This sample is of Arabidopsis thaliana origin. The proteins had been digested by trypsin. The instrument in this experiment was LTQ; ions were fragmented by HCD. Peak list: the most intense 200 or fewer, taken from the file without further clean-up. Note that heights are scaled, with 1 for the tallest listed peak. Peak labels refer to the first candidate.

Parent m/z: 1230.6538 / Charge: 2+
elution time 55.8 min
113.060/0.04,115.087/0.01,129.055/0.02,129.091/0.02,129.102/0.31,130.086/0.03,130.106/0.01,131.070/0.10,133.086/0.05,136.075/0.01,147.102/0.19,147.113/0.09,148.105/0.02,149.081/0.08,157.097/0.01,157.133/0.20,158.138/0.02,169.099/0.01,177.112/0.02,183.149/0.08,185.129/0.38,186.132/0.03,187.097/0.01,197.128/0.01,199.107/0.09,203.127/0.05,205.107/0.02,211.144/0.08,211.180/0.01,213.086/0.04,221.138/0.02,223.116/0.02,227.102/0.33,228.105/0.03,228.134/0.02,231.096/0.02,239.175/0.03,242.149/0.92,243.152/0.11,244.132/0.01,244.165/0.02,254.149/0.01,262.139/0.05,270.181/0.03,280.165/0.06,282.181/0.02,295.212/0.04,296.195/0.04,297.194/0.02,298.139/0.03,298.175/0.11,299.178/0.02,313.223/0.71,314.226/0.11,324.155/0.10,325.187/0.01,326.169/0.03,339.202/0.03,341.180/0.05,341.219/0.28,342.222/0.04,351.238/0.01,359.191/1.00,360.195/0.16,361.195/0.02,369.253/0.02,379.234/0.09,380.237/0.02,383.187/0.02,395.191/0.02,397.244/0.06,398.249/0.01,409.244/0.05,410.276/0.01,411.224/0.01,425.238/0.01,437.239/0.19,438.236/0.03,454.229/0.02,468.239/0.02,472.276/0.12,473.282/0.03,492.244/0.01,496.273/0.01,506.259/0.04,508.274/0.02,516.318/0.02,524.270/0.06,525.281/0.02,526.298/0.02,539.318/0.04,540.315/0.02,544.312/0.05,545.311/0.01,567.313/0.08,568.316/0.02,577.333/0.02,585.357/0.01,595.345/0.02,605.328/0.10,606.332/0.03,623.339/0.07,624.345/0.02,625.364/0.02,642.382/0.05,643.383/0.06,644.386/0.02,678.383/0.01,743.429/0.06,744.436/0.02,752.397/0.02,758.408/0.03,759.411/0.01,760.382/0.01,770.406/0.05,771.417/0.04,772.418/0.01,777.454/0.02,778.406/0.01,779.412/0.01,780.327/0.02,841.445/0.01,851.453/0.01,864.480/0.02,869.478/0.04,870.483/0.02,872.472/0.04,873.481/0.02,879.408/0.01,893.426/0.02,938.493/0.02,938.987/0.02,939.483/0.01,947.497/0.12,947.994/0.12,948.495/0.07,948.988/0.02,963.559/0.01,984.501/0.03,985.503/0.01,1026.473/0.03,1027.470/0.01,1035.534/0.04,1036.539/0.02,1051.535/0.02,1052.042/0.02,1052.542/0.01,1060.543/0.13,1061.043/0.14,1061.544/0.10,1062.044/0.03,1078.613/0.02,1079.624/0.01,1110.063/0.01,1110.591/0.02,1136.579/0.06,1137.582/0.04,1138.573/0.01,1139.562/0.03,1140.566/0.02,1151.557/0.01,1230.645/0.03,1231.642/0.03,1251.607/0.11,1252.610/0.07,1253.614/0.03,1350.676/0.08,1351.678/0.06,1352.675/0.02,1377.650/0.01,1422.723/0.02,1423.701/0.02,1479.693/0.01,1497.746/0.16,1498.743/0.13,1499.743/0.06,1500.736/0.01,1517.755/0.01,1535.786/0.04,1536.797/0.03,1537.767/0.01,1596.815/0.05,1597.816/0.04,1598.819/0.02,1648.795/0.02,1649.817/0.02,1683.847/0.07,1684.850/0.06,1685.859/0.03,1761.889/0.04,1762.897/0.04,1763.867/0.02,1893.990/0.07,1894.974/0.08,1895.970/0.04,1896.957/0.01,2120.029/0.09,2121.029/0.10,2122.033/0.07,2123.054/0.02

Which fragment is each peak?
y1 = 147.113; y2 = 262.139; y3 = 359.191; y4 = 472.276; y5 = 585.357; y6 = 642.382; y7 = 743.429; y8 = 872.472; y9 = 1035.534; y10 = 1136.579; y11 = 1251.607; y12 = 1350.676; y13 = 1497.746; y14 = 1596.815; y15 = 1683.847; y17 = 1893.990; y17^2+ = 947.497; y19^2+ = 1060.543; b2 = 185.129; b3 = 242.149; b4 = 341.219; b6 = 567.313; b8 = 777.454; b9 = 864.480; b10 = 963.559; y1-H2O = 129.102; y1-NH3 = 130.086; y2-H2O = 244.132; y3-H2O = 341.180; y17-H2O^2+ = 938.493; y19-H2O^2+ = 1051.535; a2 = 157.133; a4 = 313.223; a6 = 539.318; precursor^2+ = 1230.645; internal GV = 157.097; internal PL-CO = 183.149; internal VP = 197.128; internal PE-CO = 199.107; internal PL = 211.144; internal PD = 213.086; internal PE = 227.102; internal ET = 231.096; internal GVP = 254.149; internal IGV = 270.181; internal PLS-H2O = 280.165; internal PLS = 298.175; internal PEP = 324.155; internal VPE = 326.169; internal PLSV = 397.244; internal PEPL = 437.239; internal PEPLS = 524.270; internal PLSVF = 544.312; internal PEPLSV = 623.339; internal PLSVFV = 643.383; imm(Y) = 136.075; y1-H2O M+1 = 130.106; a2 M+1 = 158.138; b2 M+1 = 186.132; internal PE M+1 = 228.105; b3 M+1 = 243.152; internal PLS M+1 = 299.178; a4 M+1 = 314.226; b4 M+1 = 342.222; y3 M+1 = 360.195; y3 M+2 = 361.195; internal PLSV M+1 = 398.249; y4 M+1 = 473.282; internal PLSVF M+1 = 545.311; b6 M+1 = 568.316; internal PEPLSV M+1 = 624.345; internal PLSVFV M+1 = 644.386; y7 M+1 = 744.436; y8 M+1 = 873.481; y17-H2O^2+ M+1 = 938.987; y17-H2O^2+ M+2 = 939.483; y17^2+ M+1 = 947.994; y17^2+ M+2 = 948.495; y17^2+ M+3 = 948.988; y9 M+1 = 1036.539; y19-H2O^2+ M+1 = 1052.042; y19-H2O^2+ M+2 = 1052.542; y19^2+ M+1 = 1061.043; y19^2+ M+2 = 1061.544; y19^2+ M+3 = 1062.044; y10 M+1 = 1137.582; y11 M+1 = 1252.610; y11 M+2 = 1253.614; y12 M+1 = 1351.678; y12 M+2 = 1352.675; y13 M+1 = 1498.743; y13 M+2 = 1499.743; y13 M+3 = 1500.736; y14 M+1 = 1597.816; y14 M+2 = 1598.819; y15 M+1 = 1684.850; y15 M+2 = 1685.859

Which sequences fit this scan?
1. AIGVPEPLSVFVDTYETGLIPDK	very high, 99%

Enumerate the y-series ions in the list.
y1, y2, y3, y4, y5, y6, y7, y8, y9, y10, y11, y12, y13, y14, y15, y17 and y19.

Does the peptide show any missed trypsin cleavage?
No.